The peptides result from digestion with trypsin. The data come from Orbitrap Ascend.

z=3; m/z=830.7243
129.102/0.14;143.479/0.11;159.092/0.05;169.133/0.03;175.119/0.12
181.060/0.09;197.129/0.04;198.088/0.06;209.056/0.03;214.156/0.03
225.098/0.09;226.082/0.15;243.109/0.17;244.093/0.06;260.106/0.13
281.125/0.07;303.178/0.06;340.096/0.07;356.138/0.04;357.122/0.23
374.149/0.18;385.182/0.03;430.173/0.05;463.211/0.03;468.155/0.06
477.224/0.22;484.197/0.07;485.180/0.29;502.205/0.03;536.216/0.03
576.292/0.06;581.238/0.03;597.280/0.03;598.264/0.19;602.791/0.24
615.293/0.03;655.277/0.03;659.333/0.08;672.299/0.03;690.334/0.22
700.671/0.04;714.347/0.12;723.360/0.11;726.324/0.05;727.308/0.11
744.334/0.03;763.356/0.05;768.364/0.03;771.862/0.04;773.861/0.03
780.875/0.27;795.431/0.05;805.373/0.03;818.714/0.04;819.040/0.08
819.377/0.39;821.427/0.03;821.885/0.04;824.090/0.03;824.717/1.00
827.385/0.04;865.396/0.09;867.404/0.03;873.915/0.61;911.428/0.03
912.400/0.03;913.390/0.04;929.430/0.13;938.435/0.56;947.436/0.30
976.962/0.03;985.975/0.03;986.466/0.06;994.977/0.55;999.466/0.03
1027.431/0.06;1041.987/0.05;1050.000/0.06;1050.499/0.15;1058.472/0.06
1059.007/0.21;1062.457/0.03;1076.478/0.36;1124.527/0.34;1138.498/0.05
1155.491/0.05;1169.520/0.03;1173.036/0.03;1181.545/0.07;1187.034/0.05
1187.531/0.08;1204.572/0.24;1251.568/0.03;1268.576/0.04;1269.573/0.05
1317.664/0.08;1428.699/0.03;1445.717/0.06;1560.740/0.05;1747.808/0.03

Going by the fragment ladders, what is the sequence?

Precursor m/z 830.7243, charge 3+, neutral mass 2489.151 Da.

From the C-terminus, the y series, with water plus one proton (19.018) as its origin:
y1 175.119: +156.101 = R
y2 303.178: +128.059 = Q
y? 477.224: +174.046 = a mass that would fit S + S
y? 576.292: +99.068 = V
y? 690.334: +114.042 = N
y? 819.377: +129.043 = E
y? 947.436: +128.059 = Q
y? 1076.478: +129.042 = E
y? 1204.572: +128.094 = K
y? 1317.664: +113.092 = L/I
y? 1445.717: +128.053 = Q
y? 1560.740: +115.023 = D
The whole peptide (MH+) lies 929.42 above the last y ion, matching a gap, left open

From the N-terminus, the b series, with one proton (1.007) as its origin:
b2 243.109: +242.102 = a mass that would fit N + Q
b3 374.149: +131.040 = M
b4 502.205: +128.056 = Q
b5 615.293: +113.088 = L/I
b6 744.334: +129.041 = E

From b 744.334, y 1560.740 and the neutral mass: 186.09 = W

That gives [242.102]MQLEWDQLKEQENV[174.046]QR; these steps do not settle the rest. Mass does not tell L from I, so L stands for either.

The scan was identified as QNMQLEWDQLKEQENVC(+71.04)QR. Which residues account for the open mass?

Gap 242.102 -> QN (242.102)
Gap 174.046 -> C(+71.04) (174.046)
Its calculated mass is 2489.143 Da, and the precursor gives 2489.151.

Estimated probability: 0.90
Fragment matches:
824.72 → parent-H2O+++
873.92 → y13++
938.44 → y14++
994.98 → y15++
819.38 → y6
1076.48 → y8
1124.53 → y17++
947.44 → y7
485.18 → b4-NH3
780.88 → y12++
1204.57 → y9
602.79 → y9++
357.12 → b3-NH3
690.33 → y5
477.22 → y3
1059.01 → y16++
598.26 → b5-NH3
374.15 → b3
243.11 → b2
226.08 → b2-NH3
1050.50 → y16-NH3++
260.11 → int. MQ
929.43 → y7-H2O
175.12 → y1
723.36 → y11++
727.31 → b6-NH3
225.10 → b2-H2O
865.40 → y13-NH3++
659.33 → y10++
1317.66 → y10
1181.55 → y18++
484.20 → b4-H2O
986.47 → y15-NH3++
1027.43 → b8-H2O
303.18 → y2
1050.00 → y16-H2O++
1058.47 → y8-H2O
244.09 → int. DQ
576.29 → y4
1445.72 → y11
430.17 → int. WDQ
1560.74 → y12
1155.49 → b9-H2O
159.09 → imm W
726.32 → b6-H2O
763.36 → b12-H2O++
1269.57 → b10-H2O M+1
913.39 → b7-NH3
356.14 → b3-H2O
1268.58 → b10-H2O
827.39 → b13-H2O++
597.28 → b5-H2O
985.98 → y15-H2O++
502.21 → b4
912.40 → b7-H2O
1173.04 → y18-NH3++
744.33 → b6
615.29 → b5
1428.70 → y11-NH3